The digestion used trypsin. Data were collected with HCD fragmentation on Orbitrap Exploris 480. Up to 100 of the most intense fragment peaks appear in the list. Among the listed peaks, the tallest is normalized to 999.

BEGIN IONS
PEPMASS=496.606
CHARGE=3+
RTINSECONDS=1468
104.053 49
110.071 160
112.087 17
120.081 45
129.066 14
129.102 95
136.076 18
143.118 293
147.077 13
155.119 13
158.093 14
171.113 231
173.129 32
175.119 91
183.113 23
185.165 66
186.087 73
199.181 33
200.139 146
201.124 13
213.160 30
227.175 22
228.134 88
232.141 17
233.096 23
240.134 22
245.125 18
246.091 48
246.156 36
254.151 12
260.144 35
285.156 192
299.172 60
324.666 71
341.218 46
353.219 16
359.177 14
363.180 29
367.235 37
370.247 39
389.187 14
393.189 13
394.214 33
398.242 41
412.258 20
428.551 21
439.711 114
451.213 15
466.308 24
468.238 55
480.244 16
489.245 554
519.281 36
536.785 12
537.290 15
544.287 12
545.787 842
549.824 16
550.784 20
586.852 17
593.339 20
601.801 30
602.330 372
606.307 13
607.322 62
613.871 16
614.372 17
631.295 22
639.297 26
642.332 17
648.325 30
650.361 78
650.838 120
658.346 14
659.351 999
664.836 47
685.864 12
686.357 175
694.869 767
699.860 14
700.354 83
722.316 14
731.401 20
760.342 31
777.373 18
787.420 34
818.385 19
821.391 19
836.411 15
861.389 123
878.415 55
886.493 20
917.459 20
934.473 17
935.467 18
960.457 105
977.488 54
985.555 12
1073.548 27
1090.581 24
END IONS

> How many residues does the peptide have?
13 residues.

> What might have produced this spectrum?
VANLIVTEERMGR
Estimated probability: 99%
Runners-up: nothing close

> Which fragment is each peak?
104.053: M immonium, 112.087: R-NH3 immonium, 143.118: a2, 158.093: y1-NH3, 171.113: b2, 173.129: int(VT-CO), 175.119: y1, 183.113: int(VT-H2O), 185.165: int(IV-CO), 186.087: int(AN), 199.181: int(LI-CO), 200.139: int(NL-CO), 201.124: int(VT), 213.160: int(IV), 227.175: int(LI), 228.134: int(NL), 232.141: y2, 260.144: y4(2+), 285.156: b3, 299.172: int(ANL), 324.666: y5(2+), 341.218: int(NLI), 363.180: y3, 370.247: a4, 389.187: y6(2+), 398.242: b4, 412.258: int(ANLI), 439.711: y7(2+), 480.244: y8-H2O(2+), 489.245: y8(2+), 519.281: y4, 536.785: y9-H2O(2+), 537.290: y9-H2O(2+)+i, 545.787: y9(2+), 602.330: y10(2+), 631.295: y5-NH3, 648.325: y5, 650.838: y11-NH3(2+), 659.351: y11(2+), 685.864: y12-H2O(2+), 686.357: y12-NH3(2+), 694.869: y12(2+), 760.342: y6-NH3, 777.373: y6, 861.389: y7-NH3, 878.415: y7, 960.457: y8-NH3, 977.488: y8, 1073.548: y9-NH3